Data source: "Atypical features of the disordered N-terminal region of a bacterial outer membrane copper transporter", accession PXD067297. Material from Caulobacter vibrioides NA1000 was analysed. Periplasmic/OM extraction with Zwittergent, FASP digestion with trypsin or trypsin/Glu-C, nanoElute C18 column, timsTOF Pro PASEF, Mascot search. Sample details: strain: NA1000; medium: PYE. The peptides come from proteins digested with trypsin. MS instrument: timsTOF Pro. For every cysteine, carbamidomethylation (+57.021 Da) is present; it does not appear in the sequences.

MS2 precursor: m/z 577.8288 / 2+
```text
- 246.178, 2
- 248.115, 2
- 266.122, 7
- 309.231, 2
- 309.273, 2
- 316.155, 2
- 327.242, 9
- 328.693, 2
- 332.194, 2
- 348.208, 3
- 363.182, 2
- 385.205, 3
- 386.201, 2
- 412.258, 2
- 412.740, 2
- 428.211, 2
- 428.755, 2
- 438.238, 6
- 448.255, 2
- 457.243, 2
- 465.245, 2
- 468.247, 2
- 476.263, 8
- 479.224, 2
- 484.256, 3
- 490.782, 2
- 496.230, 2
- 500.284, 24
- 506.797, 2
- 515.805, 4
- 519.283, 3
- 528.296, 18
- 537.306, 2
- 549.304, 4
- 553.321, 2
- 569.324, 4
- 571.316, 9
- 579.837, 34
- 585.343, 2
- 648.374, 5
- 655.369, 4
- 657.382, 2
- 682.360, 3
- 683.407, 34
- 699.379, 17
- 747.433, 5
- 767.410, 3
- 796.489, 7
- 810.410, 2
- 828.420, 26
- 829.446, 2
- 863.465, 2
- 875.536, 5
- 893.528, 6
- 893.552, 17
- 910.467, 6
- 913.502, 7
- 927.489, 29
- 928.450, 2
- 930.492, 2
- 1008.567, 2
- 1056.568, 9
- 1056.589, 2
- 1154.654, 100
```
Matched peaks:
| m/z | ion |
|---|---|
| 1154.654 | prec |
| 927.489 | y9 |
| 828.420 | y8 |
| 500.284 | y5 |
| 528.296 | y10^2+ |
| 699.379 | y7 |
| 571.316 | y6 |
| 327.242 | b3 |
| 910.467 | y9-17 |
| 569.324 | prec-17^2+ |
| 655.369 | b6 |
| 519.283 | y10-18^2+ |
| 682.360 | y7-17 |
| 428.211 | internal VEQA |
| 810.410 | y8-18 |
| 332.194 | y3 |
| 309.231 | b3-18 |
| 386.201 | y4-17 |
Assignment: VKVEQAPANAK (confident, 99%)
Modified residues: none; Chemical formula: C50H87N15O16; Mass error: -2.1 ppm; From protein: Aerobic-type carbon monoxide dehydrogenase, large subunit CoxL (CCNA_00021, A0A0H3C4A2); Location: 96-106; Organism: Caulobacter vibrioides; Order not shown by the fragments: P7-A8, N9-K11